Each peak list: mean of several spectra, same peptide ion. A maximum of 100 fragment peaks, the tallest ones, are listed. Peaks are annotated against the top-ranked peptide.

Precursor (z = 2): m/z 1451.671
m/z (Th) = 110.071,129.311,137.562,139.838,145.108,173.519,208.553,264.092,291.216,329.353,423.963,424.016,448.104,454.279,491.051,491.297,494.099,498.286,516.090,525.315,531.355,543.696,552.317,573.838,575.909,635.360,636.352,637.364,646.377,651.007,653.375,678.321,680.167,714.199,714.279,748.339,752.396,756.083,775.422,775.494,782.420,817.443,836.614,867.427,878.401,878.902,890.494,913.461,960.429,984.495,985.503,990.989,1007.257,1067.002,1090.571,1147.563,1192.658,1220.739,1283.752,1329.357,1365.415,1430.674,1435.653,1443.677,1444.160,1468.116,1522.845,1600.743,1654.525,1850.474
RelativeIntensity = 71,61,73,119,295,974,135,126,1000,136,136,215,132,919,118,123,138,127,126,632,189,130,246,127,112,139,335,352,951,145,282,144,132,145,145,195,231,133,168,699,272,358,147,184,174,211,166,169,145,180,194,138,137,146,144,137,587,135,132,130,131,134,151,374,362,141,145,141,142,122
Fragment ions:
tag ion 145.108
y1 291.216
y2 454.279
y3 525.315
b2 531.355
y4-18 635.360
y4-17 636.352
b3 646.377
y4 653.375
y5 782.420
b5 817.443
b13^2 878.401
b13^2 13C 878.902
y6 913.461
y7 984.495
y7 13C 985.503
b8 1090.571
y8 1147.563
Leading candidate: [iTRAQ4plex]-K[iTRAQ4plex]NDGNTATC[Carbamidomethyl]EDFNYAMEQAYK[iTRAQ4plex] (near certain)
Formula: C115[13C]9H188N31[15N]3O42S2; Calculated monoisotopic mass: 2901.3275 Da; Share of listed intensity explained: 40%; Bond coverage: 12 of 20

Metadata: Taxon: Plasmodium falciparum. Fragmented using HCD.